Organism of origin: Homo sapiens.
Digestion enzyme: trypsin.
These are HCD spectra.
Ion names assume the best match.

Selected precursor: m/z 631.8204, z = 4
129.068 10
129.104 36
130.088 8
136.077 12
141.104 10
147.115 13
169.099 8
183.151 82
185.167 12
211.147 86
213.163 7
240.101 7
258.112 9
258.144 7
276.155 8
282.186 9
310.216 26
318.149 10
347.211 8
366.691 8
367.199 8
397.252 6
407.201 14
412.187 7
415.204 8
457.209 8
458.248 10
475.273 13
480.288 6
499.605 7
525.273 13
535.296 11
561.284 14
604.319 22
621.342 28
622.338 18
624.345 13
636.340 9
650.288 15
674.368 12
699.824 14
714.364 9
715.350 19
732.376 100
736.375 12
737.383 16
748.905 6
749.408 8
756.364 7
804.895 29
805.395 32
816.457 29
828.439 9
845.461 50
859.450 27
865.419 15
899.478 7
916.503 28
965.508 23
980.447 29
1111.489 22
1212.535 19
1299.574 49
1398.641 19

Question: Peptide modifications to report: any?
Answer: No reportable modification.

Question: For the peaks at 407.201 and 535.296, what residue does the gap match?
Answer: Gap: 128.095 | Match: lysine (K) | Residue mass: 128.095

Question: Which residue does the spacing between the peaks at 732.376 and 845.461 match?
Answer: Subtraction gives 113.085, which matches the residue mass of leucine or isoleucine (L/I) (113.084).

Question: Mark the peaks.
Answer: 147.115 -> y1 +K, 276.155 -> y2 +E, 407.201 -> y3 +M, 535.296 -> y4 +K, 736.375 -> y6 +NS, 865.419 -> y7 +E, 980.447 -> y8 +D, 1111.489 -> y9 +M, 1212.535 -> y10 +T, 1299.574 -> y11 +S, 650.288 -> y11^2+, 1398.641 -> y12 +V, 699.824 -> y12^2+, 756.364 -> y13^2+ +L, 804.895 -> y14^2+ +P, 347.211 -> b3 +KFA, 475.273 -> b4 +Q, 604.319 -> b5 +E, 732.376 -> b6 +Q, 366.691 -> b6^2+, 845.461 -> b7 +I, 916.503 -> b8 +A, 129.104 -> y1-18, 130.088 -> y1-17, 258.144 -> y2-18, 458.248 -> b4-17, 714.364 -> b6-18, 715.350 -> b6-17, 828.439 -> b7-17, 899.478 -> b8-17, 141.104 -> internal AP-28, 169.099 -> internal AP, 183.151 -> internal PL-28, 185.167 -> internal LV-28, 211.147 -> internal PL, 213.163 -> internal LV, 240.101 -> internal QE-18, 258.112 -> internal QE, 282.186 -> internal IAP, 310.216 -> internal PLV, 397.252 -> internal PLVS, 457.209 -> internal AQEQ, 805.395 -> y14^2+ M+1

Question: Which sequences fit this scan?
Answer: {"KFAQEQIAPLVSTMDENSKMEK": 0.99}

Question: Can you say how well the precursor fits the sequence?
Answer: m/z (calc) = 631.8160; error = +7.0 ppm.